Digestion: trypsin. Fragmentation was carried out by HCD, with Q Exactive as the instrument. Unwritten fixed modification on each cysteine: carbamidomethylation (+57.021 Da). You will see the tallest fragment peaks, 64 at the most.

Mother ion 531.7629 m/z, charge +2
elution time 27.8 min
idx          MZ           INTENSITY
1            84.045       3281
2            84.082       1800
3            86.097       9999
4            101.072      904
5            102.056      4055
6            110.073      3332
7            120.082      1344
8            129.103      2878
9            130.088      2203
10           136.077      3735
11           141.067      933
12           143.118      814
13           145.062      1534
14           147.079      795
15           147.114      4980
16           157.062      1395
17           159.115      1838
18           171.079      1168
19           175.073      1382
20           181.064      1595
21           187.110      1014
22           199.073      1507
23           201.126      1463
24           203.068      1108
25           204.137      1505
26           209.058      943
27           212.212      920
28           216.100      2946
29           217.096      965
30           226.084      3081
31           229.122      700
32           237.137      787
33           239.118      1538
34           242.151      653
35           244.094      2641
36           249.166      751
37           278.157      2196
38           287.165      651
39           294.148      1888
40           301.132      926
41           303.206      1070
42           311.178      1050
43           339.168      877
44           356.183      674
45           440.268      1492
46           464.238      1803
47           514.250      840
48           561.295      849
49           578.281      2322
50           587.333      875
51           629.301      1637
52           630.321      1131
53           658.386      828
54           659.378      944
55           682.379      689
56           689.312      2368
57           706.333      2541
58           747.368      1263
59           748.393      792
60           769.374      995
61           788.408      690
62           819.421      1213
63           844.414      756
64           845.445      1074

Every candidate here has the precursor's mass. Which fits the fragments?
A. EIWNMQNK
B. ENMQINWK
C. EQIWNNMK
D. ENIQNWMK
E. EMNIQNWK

Answer: D, ENIQNWMK. The number of matched b and y ions is 1 for A, 3 for B, 2 for C, 7 for D and 1 for E.

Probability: 0.99
Fragment matches:
- 84.045: imm E-H2O
- 84.082: imm K-NH3
- 86.097: imm L/I
- 101.072: imm Q
- 102.056: a(1)
- 129.103: y(1)-H2O
- 130.088: y(1)-NH3
- 147.114: y(1)
- 216.100: a(2)
- 226.084: b(2)-H2O
- 242.151: int. IQ
- 244.094: b(2)
- 278.157: y(2)
- 301.132: int. NW
- 339.168: b(3)-H2O
- 464.238: y(3)
- 578.281: y(4)
- 689.312: y(5)-NH3
- 706.333: y(5)
- 819.421: y(6)